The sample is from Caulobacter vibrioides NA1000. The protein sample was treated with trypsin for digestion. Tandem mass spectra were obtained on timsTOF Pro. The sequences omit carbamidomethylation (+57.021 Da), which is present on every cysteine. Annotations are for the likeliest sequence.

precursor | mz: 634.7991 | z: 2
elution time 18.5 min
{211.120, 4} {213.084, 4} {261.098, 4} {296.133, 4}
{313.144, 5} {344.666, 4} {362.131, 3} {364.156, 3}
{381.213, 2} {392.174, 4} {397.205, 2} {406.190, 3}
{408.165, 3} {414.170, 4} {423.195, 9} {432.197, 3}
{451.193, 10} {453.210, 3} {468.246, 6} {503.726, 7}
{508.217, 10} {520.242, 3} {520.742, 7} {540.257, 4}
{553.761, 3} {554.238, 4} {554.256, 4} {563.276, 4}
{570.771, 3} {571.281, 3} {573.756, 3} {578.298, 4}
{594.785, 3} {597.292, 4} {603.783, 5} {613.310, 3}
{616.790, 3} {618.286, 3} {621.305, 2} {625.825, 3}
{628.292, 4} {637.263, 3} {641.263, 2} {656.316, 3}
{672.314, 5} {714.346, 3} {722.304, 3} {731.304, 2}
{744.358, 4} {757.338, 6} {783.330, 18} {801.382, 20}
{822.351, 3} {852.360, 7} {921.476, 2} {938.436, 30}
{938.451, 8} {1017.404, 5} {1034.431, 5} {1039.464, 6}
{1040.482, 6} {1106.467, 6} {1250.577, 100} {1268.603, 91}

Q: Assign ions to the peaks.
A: 213.08 is b2-NH3, 296.13 is THG internal, 381.21 is y3, 392.17 is b7-H2O++, 451.19 is b4-NH3, 468.25 is y4, 508.22 is b5-NH3, 520.24 is y9++, 570.77 is y10++, 597.29 is y5, 672.31 is b6, 744.36 is y6, 783.33 is b7-H2O, 801.38 is y7, 938.44 is y8, 1034.43 is b9-NH3

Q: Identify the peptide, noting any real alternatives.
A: QTTHGFESYAK, 0.99

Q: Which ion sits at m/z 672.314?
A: The peak at m/z 672.314 is b6: the first 6 residues (QTTHGF), charge 1+.

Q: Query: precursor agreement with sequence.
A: Calc. m/z 634.7989, error +0.3 ppm.

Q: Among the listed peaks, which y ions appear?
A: y3, y4, y5, y6, y7, y8, y9 and y10.

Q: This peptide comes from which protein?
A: DnaJ-like protein djlA (CCNA_02218, A0A0H3C8I2), residues 83 to 93.